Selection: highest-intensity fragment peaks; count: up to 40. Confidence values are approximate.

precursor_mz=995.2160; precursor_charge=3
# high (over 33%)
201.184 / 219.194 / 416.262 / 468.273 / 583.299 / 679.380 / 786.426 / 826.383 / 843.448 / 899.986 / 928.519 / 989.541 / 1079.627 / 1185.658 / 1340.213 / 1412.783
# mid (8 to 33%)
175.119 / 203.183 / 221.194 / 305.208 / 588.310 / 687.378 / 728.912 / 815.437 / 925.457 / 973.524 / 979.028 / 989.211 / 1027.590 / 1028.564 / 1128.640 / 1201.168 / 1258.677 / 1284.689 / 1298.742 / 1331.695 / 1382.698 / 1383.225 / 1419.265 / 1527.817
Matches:
- [iTRAQ8plex]-YDQDVK[iTRAQ8plex]VDNIGTVLQVGDGIAR, 0.99
Calculated mass: 2982.6236 Da
Error: +0.9 ppm
Protein match: ATP synthase subunit alpha, chloroplastic (atpA, A0T0F1)
Precursor neutral mass: 2982.626 Da
Fragment assignments: 175.119 y1; 416.262 y4; 468.273 b1; 583.299 b2; 588.310 y6; 679.380 b6²⁺; 687.378 y7; 728.912 b7²⁺; 786.426 b8²⁺; 815.437 y8; 826.383 b4; 843.448 b9²⁺; 899.986 b10²⁺; 925.457 b5; 928.519 y9; 979.028 b12²⁺; 989.211 precursor-H2O³⁺; 989.541 precursor-NH3³⁺; 1027.590 y10; 1028.564 b13²⁺; 1079.627 y18²⁺; 1128.640 y11; 1185.658 y12; 1201.168 y20²⁺; 1258.677 y21²⁺; 1284.689 b18²⁺; 1298.742 y13; 1412.783 y14; 1527.817 y15

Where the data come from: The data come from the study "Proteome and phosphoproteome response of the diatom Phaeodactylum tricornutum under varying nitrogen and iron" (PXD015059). The sample originates from Phaeodactylum tricornutum. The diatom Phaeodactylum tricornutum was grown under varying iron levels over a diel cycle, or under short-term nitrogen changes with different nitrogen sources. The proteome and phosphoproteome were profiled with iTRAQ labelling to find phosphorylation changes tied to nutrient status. Digestion: trypsin. Data acquired on LTQ Orbitrap Velos.